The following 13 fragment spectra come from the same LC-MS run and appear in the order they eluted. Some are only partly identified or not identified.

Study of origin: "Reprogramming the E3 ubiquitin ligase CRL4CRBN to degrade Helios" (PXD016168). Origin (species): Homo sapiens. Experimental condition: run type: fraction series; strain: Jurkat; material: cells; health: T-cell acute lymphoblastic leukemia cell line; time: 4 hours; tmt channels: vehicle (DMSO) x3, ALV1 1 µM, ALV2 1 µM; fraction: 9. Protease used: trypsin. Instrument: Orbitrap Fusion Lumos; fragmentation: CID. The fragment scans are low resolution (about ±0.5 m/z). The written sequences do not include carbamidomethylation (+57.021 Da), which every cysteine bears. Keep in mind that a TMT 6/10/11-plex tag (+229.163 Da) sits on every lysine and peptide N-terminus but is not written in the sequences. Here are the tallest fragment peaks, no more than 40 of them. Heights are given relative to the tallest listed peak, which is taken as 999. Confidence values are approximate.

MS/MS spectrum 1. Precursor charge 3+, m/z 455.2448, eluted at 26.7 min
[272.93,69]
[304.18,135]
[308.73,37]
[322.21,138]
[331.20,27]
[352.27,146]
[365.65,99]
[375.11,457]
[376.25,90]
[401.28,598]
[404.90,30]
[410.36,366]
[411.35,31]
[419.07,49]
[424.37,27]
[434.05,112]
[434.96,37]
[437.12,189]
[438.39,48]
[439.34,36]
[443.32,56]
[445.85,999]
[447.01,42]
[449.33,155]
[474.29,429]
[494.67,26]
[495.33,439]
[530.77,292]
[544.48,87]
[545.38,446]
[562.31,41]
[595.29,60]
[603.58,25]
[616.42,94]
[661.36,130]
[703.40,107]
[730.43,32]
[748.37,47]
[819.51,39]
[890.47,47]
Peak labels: 304.18 [y(2) +ER], 474.29 [y(4) +VA], 545.38 [y(5) +A], 616.42 [y(6) +A], 308.73 [y(6)^2+], 703.40 [y(7) +S], 352.27 [y(7)^2+], 562.31 [b(3) +CAT], 661.36 [b(4) +V], 748.37 [b(5) +S], 819.51 [b(6) +A], 410.36 [b(6)^2+], 890.47 [b(7) +A], 445.85 [b(7)^2+], 495.33 [b(8)^2+ +V], 530.77 [b(9)^2+ +A], 595.29 [b(10)^2+ +E], 730.43 [b(5)-H2O], 365.65 [b(5)-H2O^2+], 375.11 [y(3) or b(5)^2+], 401.28 [b(6)-H2O^2+ or y(8)^2+], 449.33 [precursor-H2O^3+]
ID: CATVSAAVAER (prob. 99%)

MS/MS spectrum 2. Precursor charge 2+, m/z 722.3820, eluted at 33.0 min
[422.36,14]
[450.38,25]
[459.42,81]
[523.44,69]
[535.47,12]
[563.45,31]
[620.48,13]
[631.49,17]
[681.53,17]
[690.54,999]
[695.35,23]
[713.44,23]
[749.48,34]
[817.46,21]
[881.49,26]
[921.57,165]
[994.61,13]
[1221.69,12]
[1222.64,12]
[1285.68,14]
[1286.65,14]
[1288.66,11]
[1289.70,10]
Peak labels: 523.44 [y(2) +M[+15.9949]K], 695.35 [y(4) +GD], 881.49 [y(6) +GE], 450.38 [b(2) +GY], 563.45 [b(3) +I], 749.48 [b(5) +GE], 921.57 [b(7) +GD], 422.36 [a(2)], 535.47 [a(3)], 713.44 [precursor-H2O^2+]
ID: GYIGEGDM[+15.9949]K (prob. 99%)

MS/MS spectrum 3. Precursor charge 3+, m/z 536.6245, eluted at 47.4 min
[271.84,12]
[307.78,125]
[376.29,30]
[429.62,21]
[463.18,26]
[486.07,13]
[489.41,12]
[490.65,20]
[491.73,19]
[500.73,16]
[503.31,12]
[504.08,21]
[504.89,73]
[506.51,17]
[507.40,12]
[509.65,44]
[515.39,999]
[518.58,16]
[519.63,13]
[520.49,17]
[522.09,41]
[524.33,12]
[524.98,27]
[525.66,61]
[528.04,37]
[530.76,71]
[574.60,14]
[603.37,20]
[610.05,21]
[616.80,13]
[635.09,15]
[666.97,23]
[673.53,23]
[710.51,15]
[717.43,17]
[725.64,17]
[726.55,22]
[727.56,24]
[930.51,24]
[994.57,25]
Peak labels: 994.57 [y(8)], 307.78 [b(3)^2+ +RLD], 727.56 [b(4) +L], 610.05 [b(8)^2+], 666.97 [b(9)^2+ +N], 530.76 [precursor-H2O^3+]
ID: RLDLMM[+15.9949]NVNTR (prob. 80%) or RLDLM[+15.9949]MNVNTR (prob. 10%)
The peaks do not settle the modification site.

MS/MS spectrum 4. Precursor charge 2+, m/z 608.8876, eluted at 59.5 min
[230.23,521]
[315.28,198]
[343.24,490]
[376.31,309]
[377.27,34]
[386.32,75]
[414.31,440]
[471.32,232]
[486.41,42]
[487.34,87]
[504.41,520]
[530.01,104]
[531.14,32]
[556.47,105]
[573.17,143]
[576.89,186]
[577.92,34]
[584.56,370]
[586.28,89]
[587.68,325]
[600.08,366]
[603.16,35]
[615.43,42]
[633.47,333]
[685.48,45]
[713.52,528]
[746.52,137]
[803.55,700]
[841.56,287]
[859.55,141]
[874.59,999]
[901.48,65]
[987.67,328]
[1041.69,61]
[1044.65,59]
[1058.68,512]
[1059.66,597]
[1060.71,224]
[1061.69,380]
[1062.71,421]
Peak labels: 376.31 [y(1) +K], 504.41 [y(2) +Q], 633.47 [y(3) +E], 746.52 [y(4) +L], 803.55 [y(5) +G], 874.59 [y(6) +A], 343.24 [b(1) +L], 414.31 [b(2) +A], 471.32 [b(3) +G], 584.56 [b(4) +L], 713.52 [b(5) +E], 841.56 [b(6) +Q], 486.41 [y(2)-H2O], 487.34 [y(2)-NH3], 615.43 [y(3)-H2O], 315.28 [a(1)], 386.32 [a(2)], 556.47 [a(4)], 685.48 [a(5)], 600.08 [precursor-H2O^2+], 377.27 [y(1) 13C]
ID: LAGLEQK (prob. 90%)

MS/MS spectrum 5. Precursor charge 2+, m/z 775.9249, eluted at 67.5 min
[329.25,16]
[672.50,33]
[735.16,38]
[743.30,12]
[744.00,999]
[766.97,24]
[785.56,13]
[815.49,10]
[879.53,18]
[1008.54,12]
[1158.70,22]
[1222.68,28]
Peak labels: 879.53 [y(8)], 1008.54 [y(9) +E], 1222.68 [y(11) +TL], 329.25 [b(1) +V], 672.50 [b(4) +TLE], 785.56 [b(5) +L], 766.97 [precursor-H2O^2+]
ID: VTLELSNGSM[+15.9949]VR (prob. 90%)

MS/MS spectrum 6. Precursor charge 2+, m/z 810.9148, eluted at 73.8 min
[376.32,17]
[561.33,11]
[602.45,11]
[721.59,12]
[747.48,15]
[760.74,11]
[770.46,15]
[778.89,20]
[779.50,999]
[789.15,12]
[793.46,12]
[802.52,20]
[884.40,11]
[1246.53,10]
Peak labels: 376.32 [y(1) +K], 561.33 [b(3) +MAE], 884.40 [b(5) +CY]
ID: MAECYTM[+15.9949]LK (prob. 65%) or M[+15.9949]AECYTMLK (prob. 20%)
The peaks do not settle the modification site.

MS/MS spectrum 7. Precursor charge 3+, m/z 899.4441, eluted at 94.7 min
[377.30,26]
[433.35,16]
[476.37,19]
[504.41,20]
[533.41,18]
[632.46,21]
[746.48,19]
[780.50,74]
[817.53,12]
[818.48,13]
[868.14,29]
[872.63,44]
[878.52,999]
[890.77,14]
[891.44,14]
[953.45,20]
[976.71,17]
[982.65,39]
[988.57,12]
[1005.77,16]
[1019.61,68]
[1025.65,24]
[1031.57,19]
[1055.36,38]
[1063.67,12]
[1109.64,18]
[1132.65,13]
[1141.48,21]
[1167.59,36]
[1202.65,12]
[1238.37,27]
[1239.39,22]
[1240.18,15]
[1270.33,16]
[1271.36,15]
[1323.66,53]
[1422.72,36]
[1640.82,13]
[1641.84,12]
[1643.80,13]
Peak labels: 1141.48 [y(21)^2+], 1640.82 [b(13)], 1167.59 [y(10)-NH3], 1641.84 [b(13) 13C]
ID: WSSVEAVCGYGSQEALPM[+15.9949]RPAR (prob. 90%)

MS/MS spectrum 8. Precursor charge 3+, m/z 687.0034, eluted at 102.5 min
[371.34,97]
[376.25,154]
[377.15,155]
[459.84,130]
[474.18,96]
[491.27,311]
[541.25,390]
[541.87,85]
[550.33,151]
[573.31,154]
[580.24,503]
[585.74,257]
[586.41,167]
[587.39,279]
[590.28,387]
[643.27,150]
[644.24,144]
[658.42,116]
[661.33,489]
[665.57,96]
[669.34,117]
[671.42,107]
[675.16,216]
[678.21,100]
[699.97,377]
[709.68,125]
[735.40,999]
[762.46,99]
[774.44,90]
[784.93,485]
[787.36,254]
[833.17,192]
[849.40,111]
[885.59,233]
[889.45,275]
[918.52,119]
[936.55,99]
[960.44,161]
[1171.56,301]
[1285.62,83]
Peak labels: 377.15 [y(3) +SDR], 491.27 [y(4) +N], 590.28 [y(5) +V], 661.33 [y(6) +A], 774.44 [y(7) +I], 889.45 [y(8) +D], 960.44 [y(9) +A], 762.46 [b(5)], 849.40 [b(6) +S], 936.55 [b(7) +S], 550.33 [b(8)^2+ +Y], 585.74 [b(9)^2+ +A], 1285.62 [b(10) +D], 699.97 [b(11)^2+ +I], 735.40 [b(12)^2+ +A], 885.59 [b(15)^2+ +VNS], 573.31 [y(5)-NH3], 918.52 [b(7)-H2O], 541.25 [b(8)-H2O^2+], 474.18 [y(4)-NH3 or b(2)-H2O], 643.27 [b(10)^2+ or y(6)-H2O]
ID: DFAQASSYADIAVNSDR (prob. 99%)

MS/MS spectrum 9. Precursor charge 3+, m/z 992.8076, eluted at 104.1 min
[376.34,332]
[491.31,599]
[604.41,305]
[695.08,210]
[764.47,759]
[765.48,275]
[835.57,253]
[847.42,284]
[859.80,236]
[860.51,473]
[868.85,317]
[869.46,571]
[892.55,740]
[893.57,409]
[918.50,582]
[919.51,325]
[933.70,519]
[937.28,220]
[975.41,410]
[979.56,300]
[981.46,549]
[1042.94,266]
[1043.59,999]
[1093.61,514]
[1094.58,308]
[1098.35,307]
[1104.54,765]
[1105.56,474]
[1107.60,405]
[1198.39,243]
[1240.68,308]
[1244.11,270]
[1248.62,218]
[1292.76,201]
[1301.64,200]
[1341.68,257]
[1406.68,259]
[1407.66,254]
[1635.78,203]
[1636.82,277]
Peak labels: 376.34 [y(1) +K], 491.31 [y(2) +D], 604.41 [y(3) +I], 764.47 [y(4) +C], 835.57 [y(5) +A], 892.55 [y(6) +G], 979.56 [y(7) +S], 1093.61 [y(8) +N], 1240.68 [y(9) +F], 1341.68 [y(10) +T], 937.28 [y(16)^2+], 847.42 [b(6)], 918.50 [b(7) +A], 1104.54 [b(8) +W], 1248.62 [b(10) +GS], 1406.68 [b(12) +SA], 1635.78 [b(14) +TQ], 868.85 [b(15)^2+ +T], 1042.94 [b(18)^2+ +FNS], 695.08 [b(12)-H2O^2+], 859.80 [b(15)-H2O^2+], 933.70 [b(16)-H2O^2+], 765.48 [y(4) 13C], 893.57 [y(6) 13C], 919.51 [b(7) 13C], 1094.58 [y(8) 13C], 1105.56 [b(8) 13C], 1407.66 [b(12) 13C]
ID: TDNGTEAWGSSATQTFNSGACIDK (prob. 99%)

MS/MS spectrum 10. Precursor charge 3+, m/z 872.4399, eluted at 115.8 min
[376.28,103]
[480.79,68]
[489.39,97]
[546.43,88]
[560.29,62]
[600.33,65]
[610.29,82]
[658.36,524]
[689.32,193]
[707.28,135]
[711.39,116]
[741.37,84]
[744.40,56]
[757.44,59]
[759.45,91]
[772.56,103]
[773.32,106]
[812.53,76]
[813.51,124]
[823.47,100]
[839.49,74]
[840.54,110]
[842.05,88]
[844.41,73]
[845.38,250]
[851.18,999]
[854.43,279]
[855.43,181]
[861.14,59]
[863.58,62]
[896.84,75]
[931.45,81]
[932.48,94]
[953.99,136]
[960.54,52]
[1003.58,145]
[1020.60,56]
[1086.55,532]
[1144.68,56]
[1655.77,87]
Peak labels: 376.28 [y(1) +K], 610.29 [y(3) +SM[+15.9949]], 823.47 [y(5) +NV], 960.54 [y(6) +H], 480.79 [y(6)^2+], 1020.60 [b(6)], 711.39 [b(10)^2+], 1655.77 [b(12) +YA], 896.84 [b(13)^2+ +H], 953.99 [b(14)^2+ +N], 1003.58 [b(15)^2+ or b(6)-NH3]
ID: QLCEFLTENGYAHNVSM[+15.9949]K (prob. 90%)

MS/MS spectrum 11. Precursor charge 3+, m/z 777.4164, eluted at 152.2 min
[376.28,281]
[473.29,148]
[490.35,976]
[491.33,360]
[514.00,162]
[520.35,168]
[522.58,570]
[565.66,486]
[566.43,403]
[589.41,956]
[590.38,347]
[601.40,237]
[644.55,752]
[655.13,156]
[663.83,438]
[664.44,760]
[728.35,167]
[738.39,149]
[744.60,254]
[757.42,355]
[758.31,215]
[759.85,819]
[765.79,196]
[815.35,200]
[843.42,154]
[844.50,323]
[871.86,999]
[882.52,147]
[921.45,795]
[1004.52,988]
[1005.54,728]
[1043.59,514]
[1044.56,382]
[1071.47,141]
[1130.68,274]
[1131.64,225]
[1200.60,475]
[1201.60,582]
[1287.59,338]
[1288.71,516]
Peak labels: 376.28 [y(1) +K], 490.35 [y(2) +N], 589.41 [y(3) +V], 1043.59 [y(7)], 1130.68 [y(8) +S], 565.66 [y(8)^2+], 663.83 [y(10)^2+ +PV], 844.50 [b(6)], 1004.52 [b(7) +C], 1200.60 [b(9) +PV], 1287.59 [b(10) +S], 644.55 [b(10)^2+], 815.35 [b(13)^2+ +PED], 871.86 [b(14)^2+ +I], 921.45 [b(15)^2+ +V], 473.29 [y(2)-NH3], 655.13 [y(10)-H2O^2+], 757.42 [b(5) or b(12)^2+], 491.33 [y(2) 13C], 590.38 [y(3) 13C], 1005.54 [b(7) 13C], 1044.56 [y(7) 13C], 1131.64 [y(8) 13C]
ID: DEGLLSCPVSPEDIVNK (prob. 99%)

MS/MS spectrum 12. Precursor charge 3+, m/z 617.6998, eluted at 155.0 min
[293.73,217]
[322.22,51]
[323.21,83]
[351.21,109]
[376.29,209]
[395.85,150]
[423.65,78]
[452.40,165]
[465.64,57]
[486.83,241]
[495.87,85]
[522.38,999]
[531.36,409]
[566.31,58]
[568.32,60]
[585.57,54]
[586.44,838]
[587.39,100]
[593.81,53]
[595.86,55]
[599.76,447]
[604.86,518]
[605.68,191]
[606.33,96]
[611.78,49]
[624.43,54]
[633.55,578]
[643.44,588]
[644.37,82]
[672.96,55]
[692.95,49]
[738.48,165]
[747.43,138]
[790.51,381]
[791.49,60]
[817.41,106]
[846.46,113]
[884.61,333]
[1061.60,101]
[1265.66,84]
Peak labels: 376.29 [y(1) +K], 586.44 [y(3) +PI], 293.73 [y(3)^2+], 643.44 [y(4) +G], 322.22 [y(4)^2+], 790.51 [y(5) +F], 395.85 [y(5)^2+], 747.43 [b(5)], 846.46 [b(6) +V], 452.40 [b(7)^2+ +G], 495.87 [b(8)^2+ +S], 1061.60 [b(9) +A], 531.36 [b(9)^2+], 604.86 [b(10)^2+ +F], 1265.66 [b(11) +G], 633.55 [b(11)^2+], 568.32 [y(3)-H2O], 486.83 [b(8)-H2O^2+], 522.38 [b(9)-H2O^2+], 595.86 [b(10)-H2O^2+], 624.43 [b(11)-H2O^2+], 672.96 [b(12)-H2O^2+], 606.33 [a(4)], 611.78 [precursor-H2O^3+], 587.39 [y(3) 13C], 644.37 [y(4) 13C], 791.49 [y(5) 13C]
ID: M[+15.9949]SGLIVGSAFGPIK (prob. 90%)

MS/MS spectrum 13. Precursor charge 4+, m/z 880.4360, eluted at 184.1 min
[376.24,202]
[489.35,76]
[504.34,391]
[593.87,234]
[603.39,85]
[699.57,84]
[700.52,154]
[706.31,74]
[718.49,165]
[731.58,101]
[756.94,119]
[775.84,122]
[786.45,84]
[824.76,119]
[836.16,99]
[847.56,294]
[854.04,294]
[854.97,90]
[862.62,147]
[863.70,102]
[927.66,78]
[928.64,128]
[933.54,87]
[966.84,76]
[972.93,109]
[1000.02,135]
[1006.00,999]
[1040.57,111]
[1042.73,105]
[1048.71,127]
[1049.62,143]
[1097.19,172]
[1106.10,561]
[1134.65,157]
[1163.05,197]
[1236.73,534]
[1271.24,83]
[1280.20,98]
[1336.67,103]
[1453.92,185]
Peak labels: 376.24 [y(1) +K], 504.34 [y(2) +Q], 603.39 [y(3) +V], 718.49 [y(4) +D], 847.56 [y(5) +E], 1006.00 [b(16)^2+], 1049.62 [b(17)^2+ +S], 1106.10 [b(18)^2+ +L], 1134.65 [b(19)^2+ +G], 1163.05 [b(20)^2+ +G], 1280.20 [b(22)^2+ +FS], 1336.67 [b(23)^2+ +I], 700.52 [y(4)-H2O], 1040.57 [b(17)-H2O^2+], 1097.19 [b(18)-H2O^2+], 1271.24 [b(22)-H2O^2+], 1236.73 [b(21)^2+ or b(9)-H2O]
ID: CM[+15.9949]LFSSALVSSHSDNESLGGFSIEDVQK (prob. 99%)